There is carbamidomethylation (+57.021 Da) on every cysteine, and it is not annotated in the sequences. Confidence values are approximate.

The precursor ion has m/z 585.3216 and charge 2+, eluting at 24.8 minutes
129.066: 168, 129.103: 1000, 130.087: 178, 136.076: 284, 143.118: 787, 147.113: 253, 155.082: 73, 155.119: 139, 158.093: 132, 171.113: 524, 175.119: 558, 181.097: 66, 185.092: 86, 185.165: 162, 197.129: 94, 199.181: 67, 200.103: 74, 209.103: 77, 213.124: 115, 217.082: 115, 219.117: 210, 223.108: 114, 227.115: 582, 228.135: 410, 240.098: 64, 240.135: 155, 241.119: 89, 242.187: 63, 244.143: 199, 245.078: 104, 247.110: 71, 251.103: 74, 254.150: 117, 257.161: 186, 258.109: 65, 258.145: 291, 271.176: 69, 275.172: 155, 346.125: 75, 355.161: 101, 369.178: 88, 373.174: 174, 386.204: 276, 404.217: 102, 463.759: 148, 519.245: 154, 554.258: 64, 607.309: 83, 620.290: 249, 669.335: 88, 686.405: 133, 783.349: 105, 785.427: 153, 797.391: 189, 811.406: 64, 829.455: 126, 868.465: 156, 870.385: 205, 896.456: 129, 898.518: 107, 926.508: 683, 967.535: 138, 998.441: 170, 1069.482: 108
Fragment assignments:
158.093 y(1)-NH3
175.119 y(1)
227.115 b(2)-NH3
244.143 b(2)
257.161 y(2)-NH3
355.161 int. PE(me)N
463.759 y(8)++
554.258 int. PE(me)NAQ
669.335 b(6)
686.405 y(6)
797.391 b(7)
829.455 y(7)
868.465 a(8)
896.456 b(8)
926.508 y(8)
Candidates, best first:
* SRPE(me)NAQVVR (90%)
Modifications: methylation on E4 | Molecular formula: C48H84N18O16 | Precursor mass error: -2.2 ppm | Cleavages seen: 7 of 9 | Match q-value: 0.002 | Protein: Protein translocase subunit SecA (secA, Q73LG6) | Position in protein: 886-895 | Taxon: Treponema denticola | Measured neutral mass: 1168.629 Da

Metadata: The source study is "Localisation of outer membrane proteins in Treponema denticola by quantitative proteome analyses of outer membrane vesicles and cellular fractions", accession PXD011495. The sample comes from Treponema denticola ATCC 35405. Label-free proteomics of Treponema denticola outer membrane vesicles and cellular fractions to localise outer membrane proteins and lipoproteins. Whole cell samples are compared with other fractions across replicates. The sample: strain: ATCC 35405. Enzymatic digestion was performed using trypsin. Measured on Q Exactive (HCD).